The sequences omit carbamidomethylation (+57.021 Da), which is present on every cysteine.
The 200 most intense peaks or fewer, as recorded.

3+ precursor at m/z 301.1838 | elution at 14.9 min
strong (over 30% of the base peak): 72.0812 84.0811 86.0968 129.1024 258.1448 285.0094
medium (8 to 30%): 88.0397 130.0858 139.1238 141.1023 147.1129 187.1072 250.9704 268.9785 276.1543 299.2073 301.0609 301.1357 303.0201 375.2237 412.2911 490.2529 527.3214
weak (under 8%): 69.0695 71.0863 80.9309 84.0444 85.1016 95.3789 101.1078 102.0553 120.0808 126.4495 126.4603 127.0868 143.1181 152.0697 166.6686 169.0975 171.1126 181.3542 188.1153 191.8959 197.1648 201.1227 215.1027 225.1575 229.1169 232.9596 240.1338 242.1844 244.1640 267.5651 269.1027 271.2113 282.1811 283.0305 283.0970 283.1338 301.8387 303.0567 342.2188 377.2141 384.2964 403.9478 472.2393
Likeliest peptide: KLGLDVEK
Certainty: 99%
Mods: none
Formula: C40H72N10O13
Error: +1.7 ppm
Source protein: Uncharacterized protein (SMACR_02374, A0A8S8ZKP4)
Location: 238-245
Taxon: Sordaria macrospora
Measured neutral mass: 900.530 Da
Fragment ions: [(147.1129, "y1+"), (276.1543, "y2+"), (375.2237, "y3+"), (188.1153, "y3++"), (490.2529, "y4+"), (242.1844, "b2+"), (299.2073, "b3+"), (412.2911, "b4+"), (527.3214, "b5+"), (129.1024, "y1-H2O+"), (130.0858, "y1-NH3+"), (258.1448, "y2-H2O+"), (472.2393, "y4-H2O+"), (225.1575, "b2-NH3+"), (282.1811, "b3-NH3+"), (141.1023, "b3-H2O++"), (101.1078, "a1+"), (271.2113, "a3+"), (384.2964, "a4+"), (143.1181, "int(LG-CO)"), (171.1126, "int(LG)"), (187.1072, "int(DV-CO)"), (201.1227, "int(LD-CO)"), (215.1027, "int(DV)"), (229.1169, "int(LD)"), (72.0812, "Imm-V"), (84.0444, "Imm-E-H2O"), (84.0811, "Imm-K-NH3"), (86.0968, "Imm-L/I"), (88.0397, "Imm-D"), (102.0553, "Imm-E")]

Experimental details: In terms of species, the sample is from Sordaria macrospora. The sample: strain: R19027 (wild type); genotype: wild type; genome: PRJNA391581; material: mycelium; time: 7 days; medium: BMM liquid medium; method: trypsin digestion, pH 8. Enzymatic digestion was performed using trypsin.